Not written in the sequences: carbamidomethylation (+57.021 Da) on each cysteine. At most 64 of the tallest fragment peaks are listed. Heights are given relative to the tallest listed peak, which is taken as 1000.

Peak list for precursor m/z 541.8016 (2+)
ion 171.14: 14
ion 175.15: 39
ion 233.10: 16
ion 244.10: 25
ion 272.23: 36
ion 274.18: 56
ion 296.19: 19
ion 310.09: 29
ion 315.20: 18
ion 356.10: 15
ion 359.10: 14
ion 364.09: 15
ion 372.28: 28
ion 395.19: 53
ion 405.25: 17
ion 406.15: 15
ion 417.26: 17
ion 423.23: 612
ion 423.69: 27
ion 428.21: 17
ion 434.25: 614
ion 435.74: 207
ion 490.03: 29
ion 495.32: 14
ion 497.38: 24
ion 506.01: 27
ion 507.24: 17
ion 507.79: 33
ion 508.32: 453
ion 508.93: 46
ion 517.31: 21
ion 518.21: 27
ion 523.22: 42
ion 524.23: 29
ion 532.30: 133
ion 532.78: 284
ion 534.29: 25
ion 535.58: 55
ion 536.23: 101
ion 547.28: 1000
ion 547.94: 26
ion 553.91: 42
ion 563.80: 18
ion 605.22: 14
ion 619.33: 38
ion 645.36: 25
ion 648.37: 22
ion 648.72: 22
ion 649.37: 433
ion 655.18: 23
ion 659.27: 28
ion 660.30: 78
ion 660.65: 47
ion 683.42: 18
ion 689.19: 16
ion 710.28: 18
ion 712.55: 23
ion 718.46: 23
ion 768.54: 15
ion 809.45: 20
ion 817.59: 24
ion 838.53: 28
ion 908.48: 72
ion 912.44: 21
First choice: [-17.0265]-QTPLILCVR [99%]
PTMs: cyclisation to pyroglutamate on the N-terminus
Calculated mass: 1081.5954 Da
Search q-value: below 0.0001
Species: Prymnesium parvum
Precursor neutral mass: 1081.589 Da
Residues the ladder does not order: Q1-T2
Fragment assignments:
175.15  y1 +R
274.18  y2 +V
434.25  y3 +C
547.28  y4 +L
660.30  y5 +I
435.74  y7++ +PL
310.09  b3 +[-17.0265]-QTP
423.23  b4 +L
536.23  b5 +I
649.37  b6 +L
809.45  b7 +C
908.48  b8 +V
518.21  b5-H2O
395.19  a4
508.32  a5
532.78  p-H2O++

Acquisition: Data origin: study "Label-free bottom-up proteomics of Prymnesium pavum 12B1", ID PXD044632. Origin (species): Prymnesium parvum. Recorded for this sample: strain: 12B1; material: lyophilized cell pellet; extract: tryptic peptides (urea/SDS lysate). Peptides were produced with trypsin as the protease. Instrument used: Orbitrap Fusion. Fragmentation used: CID. Fragment masses are of low resolution, good to about 0.5 m/z.